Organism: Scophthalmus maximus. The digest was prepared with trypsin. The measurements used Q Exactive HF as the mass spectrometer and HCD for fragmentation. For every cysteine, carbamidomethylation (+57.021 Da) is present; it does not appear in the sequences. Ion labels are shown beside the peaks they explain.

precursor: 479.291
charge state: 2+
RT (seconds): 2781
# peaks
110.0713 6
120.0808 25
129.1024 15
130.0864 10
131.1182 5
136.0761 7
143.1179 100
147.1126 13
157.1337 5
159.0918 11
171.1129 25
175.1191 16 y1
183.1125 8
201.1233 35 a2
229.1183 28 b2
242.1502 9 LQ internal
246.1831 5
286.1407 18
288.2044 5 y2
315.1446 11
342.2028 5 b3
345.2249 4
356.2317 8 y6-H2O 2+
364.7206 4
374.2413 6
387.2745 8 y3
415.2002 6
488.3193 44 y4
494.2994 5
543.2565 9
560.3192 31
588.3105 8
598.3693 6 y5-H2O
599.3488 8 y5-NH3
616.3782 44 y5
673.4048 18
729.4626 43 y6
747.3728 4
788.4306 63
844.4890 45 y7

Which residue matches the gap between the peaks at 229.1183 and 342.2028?
Here the gap is 113.0845, a match for leucine or isoleucine (L/I) with its residue mass of 113.0841.

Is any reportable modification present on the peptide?
Nope.

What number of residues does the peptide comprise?
It has 8 residues.

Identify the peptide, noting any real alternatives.
1) LDLQTVLR (99%)

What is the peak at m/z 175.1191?
That's y1 at m/z 175.1191, in other words the last residue (R), charge 1+.